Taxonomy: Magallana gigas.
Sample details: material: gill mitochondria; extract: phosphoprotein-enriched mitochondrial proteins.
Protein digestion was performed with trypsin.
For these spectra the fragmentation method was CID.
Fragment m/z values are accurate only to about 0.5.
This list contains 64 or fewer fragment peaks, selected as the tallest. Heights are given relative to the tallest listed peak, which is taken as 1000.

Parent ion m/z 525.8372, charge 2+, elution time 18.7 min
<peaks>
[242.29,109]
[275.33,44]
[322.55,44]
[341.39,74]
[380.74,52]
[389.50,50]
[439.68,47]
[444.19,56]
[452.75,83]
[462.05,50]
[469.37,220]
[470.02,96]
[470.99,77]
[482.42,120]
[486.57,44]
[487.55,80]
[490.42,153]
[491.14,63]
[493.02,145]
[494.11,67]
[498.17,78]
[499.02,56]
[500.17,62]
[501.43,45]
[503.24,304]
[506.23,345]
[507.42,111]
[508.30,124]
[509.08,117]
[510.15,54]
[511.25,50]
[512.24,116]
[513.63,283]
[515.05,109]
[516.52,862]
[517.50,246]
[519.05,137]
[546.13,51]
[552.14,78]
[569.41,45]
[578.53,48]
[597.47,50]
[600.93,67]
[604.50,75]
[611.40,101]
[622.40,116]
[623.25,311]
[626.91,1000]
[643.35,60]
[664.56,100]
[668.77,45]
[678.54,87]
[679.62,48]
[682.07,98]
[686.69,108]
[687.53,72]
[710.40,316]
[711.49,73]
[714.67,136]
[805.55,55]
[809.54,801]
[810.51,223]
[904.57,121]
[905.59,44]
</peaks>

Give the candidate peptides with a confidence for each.
IKVVEHVVK [confident, 99%]

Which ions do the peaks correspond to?
parent-H2O++ 516.52, y(7)+ 809.54, y(6)+ 710.40, y(7)+ isotope 810.51, y(8)++ 469.37, b(8)+ 904.57, y(4)+ 482.42, b(2)+ 242.29, y(5)+ 611.40, b(3)+ 341.39, y(6)+ isotope 711.49, b(7)+ 805.55, b(5)+ 569.41, b(8)+ isotope 905.59

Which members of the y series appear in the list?
y4, y5, y6, y7 and y8.